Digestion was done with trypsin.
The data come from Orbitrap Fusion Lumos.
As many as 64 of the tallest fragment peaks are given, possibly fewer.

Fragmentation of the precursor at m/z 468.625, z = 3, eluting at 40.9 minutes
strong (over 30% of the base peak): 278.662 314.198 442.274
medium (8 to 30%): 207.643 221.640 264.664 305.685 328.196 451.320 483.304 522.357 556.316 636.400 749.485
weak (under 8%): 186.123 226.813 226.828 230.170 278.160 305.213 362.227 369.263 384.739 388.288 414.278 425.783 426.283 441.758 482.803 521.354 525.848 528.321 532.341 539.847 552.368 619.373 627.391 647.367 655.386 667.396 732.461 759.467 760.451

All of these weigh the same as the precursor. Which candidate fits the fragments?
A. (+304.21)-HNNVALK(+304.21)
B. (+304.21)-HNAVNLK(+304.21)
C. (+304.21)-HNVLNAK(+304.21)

C: (+304.21)-HNVLNAK(+304.21). Matched b and y ions per candidate: 5 for A, 5 for B and 12 for C.

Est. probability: 99%
Ions assigned: 278.662 b2 2+ | 442.274 b1 | 636.400 y3 | 328.196 b3 2+ | 451.320 y1 | 556.316 b2 | 522.357 y2 | 221.640 b1 2+ | 749.485 y4 | 414.278 a1 | 305.213 tag ion | 655.386 b3 | 619.373 y3-NH3 | 627.391 a3 | 384.739 b4 2+ | 732.461 y4-NH3 | 528.321 a2 | 441.758 b5 2+